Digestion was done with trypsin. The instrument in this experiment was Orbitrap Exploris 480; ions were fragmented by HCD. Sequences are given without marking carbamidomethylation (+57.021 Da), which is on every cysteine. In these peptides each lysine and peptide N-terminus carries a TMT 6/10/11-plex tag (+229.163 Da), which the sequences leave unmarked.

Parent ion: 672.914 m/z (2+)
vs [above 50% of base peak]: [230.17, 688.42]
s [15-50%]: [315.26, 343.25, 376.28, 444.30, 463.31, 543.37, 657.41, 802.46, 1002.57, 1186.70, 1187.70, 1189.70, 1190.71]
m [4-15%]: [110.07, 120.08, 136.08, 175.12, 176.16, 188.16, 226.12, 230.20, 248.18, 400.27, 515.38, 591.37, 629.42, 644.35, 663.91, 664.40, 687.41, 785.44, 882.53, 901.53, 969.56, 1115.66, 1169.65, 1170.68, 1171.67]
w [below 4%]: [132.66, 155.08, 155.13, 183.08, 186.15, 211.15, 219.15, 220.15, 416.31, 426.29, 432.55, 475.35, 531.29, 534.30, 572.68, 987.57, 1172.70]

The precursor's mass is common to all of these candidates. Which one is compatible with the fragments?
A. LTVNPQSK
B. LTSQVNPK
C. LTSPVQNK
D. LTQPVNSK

Final answer: A, LTVNPQSK. b and y ions matched to peaks: 13 for A, 6 for B, 6 for C and 8 for D.

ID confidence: 0.99
Interpreted peaks: y1 at 376.28, y2 at 463.31, y3 at 591.37, y4 at 688.42, y5 at 802.46, y6 at 901.53, y7 at 1002.57, b1 at 343.25, b2 at 444.30, b3 at 543.37, b4 at 657.41, b6 at 882.53, b7 at 969.56, y5-17 at 785.44, b2-18 at 426.29, a1 at 315.26, a2 at 416.31, a3 at 515.38, a4 at 629.42, p-18^2 at 663.91, p-17^2 at 664.40, PQ internal at 226.12, tag ion at 230.17